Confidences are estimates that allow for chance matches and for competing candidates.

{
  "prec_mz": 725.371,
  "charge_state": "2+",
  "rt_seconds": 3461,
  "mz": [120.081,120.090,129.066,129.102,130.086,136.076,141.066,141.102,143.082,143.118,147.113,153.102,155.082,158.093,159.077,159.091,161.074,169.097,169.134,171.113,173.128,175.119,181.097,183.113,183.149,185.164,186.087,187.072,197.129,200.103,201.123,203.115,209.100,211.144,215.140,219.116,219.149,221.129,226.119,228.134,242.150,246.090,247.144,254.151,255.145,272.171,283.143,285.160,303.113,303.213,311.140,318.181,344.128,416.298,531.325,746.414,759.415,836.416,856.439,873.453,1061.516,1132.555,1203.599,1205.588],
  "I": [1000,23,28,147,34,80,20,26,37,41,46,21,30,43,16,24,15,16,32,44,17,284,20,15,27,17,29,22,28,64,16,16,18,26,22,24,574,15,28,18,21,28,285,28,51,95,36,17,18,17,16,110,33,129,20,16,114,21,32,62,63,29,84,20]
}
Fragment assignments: immonium F 120.081, a2 219.149, b2 247.144, y1 175.119, y3 416.298, y6 759.415, b3 318.181, y11 1203.599, int(AAG) 200.103, y9 1061.516, y7 873.453, int(VA) 171.113, y1-17 158.093, int(VA-28) 143.118, int(AA) 143.082, int(PMD) 344.128, y7-17 856.439, y10 1132.555, int(AG) 129.066, int(MN) 246.090, int(VAA) 242.150, y4 531.325, int(GMN) 303.113, y2 303.213
Putative peptide: FVAAGMNPMDLKR
Confidence in the match: secure, 99%
Explained intensity: 73%
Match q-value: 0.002
From protein: Chaperonin GroEL (groL, A0ABX1TY80)
Residues: 106-118
Neutral mass: 1448.727 Da

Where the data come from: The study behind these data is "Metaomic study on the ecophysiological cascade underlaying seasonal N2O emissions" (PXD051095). The sample: organism: wastewater treatment plant microbial community; extract: total protein, tryptic peptides. The digestion used trypsin. Spectra were recorded on Q Exactive Plus using HCD fragmentation.